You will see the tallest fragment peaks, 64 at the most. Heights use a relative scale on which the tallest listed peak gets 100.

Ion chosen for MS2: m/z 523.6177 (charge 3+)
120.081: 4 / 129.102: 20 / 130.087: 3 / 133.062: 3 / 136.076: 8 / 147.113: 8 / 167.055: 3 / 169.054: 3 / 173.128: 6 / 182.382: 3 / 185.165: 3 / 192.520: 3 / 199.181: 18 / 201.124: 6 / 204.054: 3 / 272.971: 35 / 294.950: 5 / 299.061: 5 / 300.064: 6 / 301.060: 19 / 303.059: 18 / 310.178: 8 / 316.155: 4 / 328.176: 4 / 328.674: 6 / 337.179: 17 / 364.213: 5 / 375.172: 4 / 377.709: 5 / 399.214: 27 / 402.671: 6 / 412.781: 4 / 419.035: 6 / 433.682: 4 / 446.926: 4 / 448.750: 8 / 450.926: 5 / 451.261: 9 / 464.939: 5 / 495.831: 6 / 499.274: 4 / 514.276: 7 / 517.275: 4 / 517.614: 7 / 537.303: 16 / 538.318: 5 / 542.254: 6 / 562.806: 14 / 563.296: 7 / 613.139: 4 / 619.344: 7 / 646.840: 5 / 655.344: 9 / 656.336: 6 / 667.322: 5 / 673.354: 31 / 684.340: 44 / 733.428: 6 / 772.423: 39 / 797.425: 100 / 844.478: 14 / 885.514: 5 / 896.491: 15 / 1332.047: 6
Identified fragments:
y1 +K 147.113
y2 +Y 310.178
y4 +NL 537.303
y5 +M[+15.9949] 684.340
y6 +L 797.425
y6^2 399.214
y7 +V 896.491
y7^2 448.750
y8^2 +T 499.274
b6 673.354
b6^2 337.179
b7 +V 772.423
y1-18 129.102
y1-17 130.087
y6-64 733.428
b6-18 655.344
b6-18^2 328.176
b7-18^2 377.709
parent-18^3 517.614
int(TV-28) 173.128
int(TV) 201.124
int(LM[+15.9949]N) 375.172
immonium Y 136.076
Assignment: LKSQDTVLM[+15.9949]NLYK
Confidence in the match: 99%
Modifications: oxidation on M9
Elemental formula: C69H117N17O22S
Error: +2.1 ppm
Matched intensity: 58%
Bonds covered: 7 of 12
Protein match: Pre-rRNA-processing protein TSR1 homolog (TSR1, Q2NL82)
Protein positions: 759-771
Protein's organism: Homo sapiens
Precursor neutral mass: 1567.831 Da
Residues the ladder does not order: L1-D5, N10-L11

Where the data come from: Source species: Homo sapiens. The peptides result from digestion with trypsin. These are HCD spectra.